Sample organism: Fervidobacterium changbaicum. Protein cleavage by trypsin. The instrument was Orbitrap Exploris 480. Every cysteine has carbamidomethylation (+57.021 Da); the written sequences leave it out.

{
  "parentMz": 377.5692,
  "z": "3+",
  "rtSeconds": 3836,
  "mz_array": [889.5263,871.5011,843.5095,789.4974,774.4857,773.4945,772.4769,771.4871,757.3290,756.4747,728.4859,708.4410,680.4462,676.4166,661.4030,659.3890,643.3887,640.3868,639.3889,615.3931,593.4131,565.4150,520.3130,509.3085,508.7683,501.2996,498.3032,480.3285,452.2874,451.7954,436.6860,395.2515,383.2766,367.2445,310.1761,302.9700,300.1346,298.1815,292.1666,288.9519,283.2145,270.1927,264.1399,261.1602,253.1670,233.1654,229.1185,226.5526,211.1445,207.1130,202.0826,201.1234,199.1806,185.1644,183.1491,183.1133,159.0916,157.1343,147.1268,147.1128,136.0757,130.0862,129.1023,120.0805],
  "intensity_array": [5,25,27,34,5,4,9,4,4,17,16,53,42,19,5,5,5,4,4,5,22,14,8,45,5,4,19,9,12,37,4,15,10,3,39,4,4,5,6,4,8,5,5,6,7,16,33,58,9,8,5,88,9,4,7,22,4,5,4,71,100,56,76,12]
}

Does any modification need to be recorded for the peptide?
No, nothing to report.

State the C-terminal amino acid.
K, lysine.

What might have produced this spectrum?
LDLLRPIYK
Certainty: high, 99%

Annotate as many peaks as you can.
129.1023 is y(1)-H2O, 130.0862 is y(1)-NH3, 136.0757 is Imm-Y, 147.1128 is y(1), 183.1491 is internal PI-CO, 201.1234 is a(2), 211.1445 is internal PI, 229.1185 is b(2), 270.1927 is internal LR, 292.1666 is y(2)-H2O, 310.1761 is y(2), 367.2445 is internal LRP, 383.2766 is internal LLR, 395.2515 is y(6)^2, 451.7954 is y(7)^2, 480.3285 is internal LLRP, 498.3032 is internal DLLR, 509.3085 is y(8)^2, 520.3130 is y(4), 659.3890 is y(5)-NH3, 676.4166 is y(5), 680.4462 is a(6), 708.4410 is b(6), 772.4769 is y(6)-NH3, 789.4974 is y(6)

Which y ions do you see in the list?
y1, y2, y4, y5, y6, y7 and y8.